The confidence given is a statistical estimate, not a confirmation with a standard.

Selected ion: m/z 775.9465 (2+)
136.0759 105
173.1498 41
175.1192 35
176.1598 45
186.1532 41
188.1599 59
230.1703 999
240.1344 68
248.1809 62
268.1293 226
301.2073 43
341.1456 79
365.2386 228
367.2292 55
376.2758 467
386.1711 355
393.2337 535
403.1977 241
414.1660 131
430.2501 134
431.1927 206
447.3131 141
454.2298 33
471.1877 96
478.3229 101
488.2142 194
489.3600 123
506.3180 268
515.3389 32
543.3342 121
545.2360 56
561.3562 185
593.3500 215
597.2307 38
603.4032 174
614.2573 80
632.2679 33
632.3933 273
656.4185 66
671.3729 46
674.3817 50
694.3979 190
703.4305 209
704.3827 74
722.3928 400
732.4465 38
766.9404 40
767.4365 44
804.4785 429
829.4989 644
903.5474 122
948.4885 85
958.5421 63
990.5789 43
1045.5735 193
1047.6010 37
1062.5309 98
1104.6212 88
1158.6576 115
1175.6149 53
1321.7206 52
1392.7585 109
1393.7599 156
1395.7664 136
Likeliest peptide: [+229.1629]-YISEPENLK[+229.1629]
ID confidence: 99%
Next best: none
Modified residues: a TMT 6/10/11-plex tag on the N-terminus and a TMT 6/10/11-plex tag on K9
Precursor error: +1.7 ppm
Backbone bonds with an ion: 8 of 8
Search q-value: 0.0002
From protein: Protein Mo25 (Mo25, P91891)
Organism: Drosophila melanogaster
Observed mass: 1549.878 Da
What each peak is: tag ion (230.17), y5 (829.50), b1 (393.23), y1 (376.28), b4 (722.39), b2 (506.32), a1 (365.24), b3 (593.35), y7 (1045.57), a4 (694.40), y3 (603.40), y2 (489.36), y8 (1158.66), imm. Y (136.08), a2 (478.32), b7 (1062.53), b6 (948.49), int(PEN) (341.15), b4-H2O (704.38), y6 (958.54), b8 (1175.61), p-NH3++ (767.44), p-H2O++ (766.94), y4 (732.45), int(PENL) (454.23)

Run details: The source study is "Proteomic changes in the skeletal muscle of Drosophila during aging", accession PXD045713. In terms of species, the sample is from Drosophila melanogaster. The sample: run type: fraction series; strain: w1118; material: thorax (skeletal muscle), male; mixed conditions: age 1 week and 8 weeks; fraction: 15. The enzyme used for digestion was trypsin. Spectra were recorded on Orbitrap Fusion using HCD fragmentation.